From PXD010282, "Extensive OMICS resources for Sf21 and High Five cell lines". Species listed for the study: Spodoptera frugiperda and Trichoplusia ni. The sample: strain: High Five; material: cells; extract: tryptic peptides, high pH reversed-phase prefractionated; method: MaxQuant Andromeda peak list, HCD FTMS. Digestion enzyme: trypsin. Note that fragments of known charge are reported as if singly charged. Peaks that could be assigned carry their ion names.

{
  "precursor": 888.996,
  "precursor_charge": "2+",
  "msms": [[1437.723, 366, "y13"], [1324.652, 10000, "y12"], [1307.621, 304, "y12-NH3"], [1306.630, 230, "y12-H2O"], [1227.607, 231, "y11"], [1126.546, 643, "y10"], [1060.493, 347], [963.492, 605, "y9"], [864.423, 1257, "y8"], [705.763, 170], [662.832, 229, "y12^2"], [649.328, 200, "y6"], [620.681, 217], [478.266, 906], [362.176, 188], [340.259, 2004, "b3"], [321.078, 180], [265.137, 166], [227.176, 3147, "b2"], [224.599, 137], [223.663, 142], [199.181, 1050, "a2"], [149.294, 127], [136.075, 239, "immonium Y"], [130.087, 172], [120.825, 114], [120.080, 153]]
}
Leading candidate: LLIIPTYVSQSATTNR
Confidence: 99%
Molecular formula: C79H133N21O25; Monoisotopic mass: 1775.9781 Da; Cleavages seen: 8 of 15; Neutral mass: 1775.977 Da; Order not shown by the fragments: S9-Q10, S11-R16